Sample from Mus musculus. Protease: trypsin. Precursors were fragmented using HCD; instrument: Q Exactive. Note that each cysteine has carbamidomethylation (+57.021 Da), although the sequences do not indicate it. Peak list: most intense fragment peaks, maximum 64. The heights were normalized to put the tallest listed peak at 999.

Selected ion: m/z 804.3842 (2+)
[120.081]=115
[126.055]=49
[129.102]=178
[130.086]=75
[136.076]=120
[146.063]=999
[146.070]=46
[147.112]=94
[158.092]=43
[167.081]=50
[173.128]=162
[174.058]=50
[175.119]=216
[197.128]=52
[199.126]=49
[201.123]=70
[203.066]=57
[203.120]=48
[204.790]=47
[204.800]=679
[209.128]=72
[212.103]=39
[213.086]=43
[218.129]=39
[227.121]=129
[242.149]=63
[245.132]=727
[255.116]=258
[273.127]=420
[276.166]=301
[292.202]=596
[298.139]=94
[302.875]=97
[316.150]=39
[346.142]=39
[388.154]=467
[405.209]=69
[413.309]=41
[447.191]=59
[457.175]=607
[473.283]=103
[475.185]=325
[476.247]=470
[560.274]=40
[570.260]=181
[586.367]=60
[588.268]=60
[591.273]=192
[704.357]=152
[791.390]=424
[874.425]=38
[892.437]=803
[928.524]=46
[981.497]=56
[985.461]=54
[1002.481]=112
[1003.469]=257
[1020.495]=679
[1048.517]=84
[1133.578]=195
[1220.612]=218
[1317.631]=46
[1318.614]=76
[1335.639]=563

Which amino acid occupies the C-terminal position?
Arginine, i.e. R.

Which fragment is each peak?
146.063 a1
158.092 y1-NH3
173.128 int. SL-CO
174.058 b1
175.119 y1
201.123 int. SL
203.066 int. DS
209.128 b2-CH4SO
242.149 int. LQ
245.132 a2
255.116 b2-H2O
273.127 b2
276.166 y2
298.139 int. DSL-H2O
316.150 int. DSL
388.154 b3
405.209 y3
447.191 a4
457.175 b4-H2O
475.185 b4
476.247 y4
560.274 a5
570.260 b5-H2O
588.268 b5
591.273 y5
704.357 y6
791.390 y7
874.425 y8-H2O
892.437 y8
1002.481 y9-H2O
1003.469 y9-NH3
1020.495 y9
1133.578 y10
1220.612 y11
1317.631 y12-H2O
1318.614 y12-NH3
1335.639 y12

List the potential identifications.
{"(+26)-M(ox)VDSLQTSLDAETR": "strong"}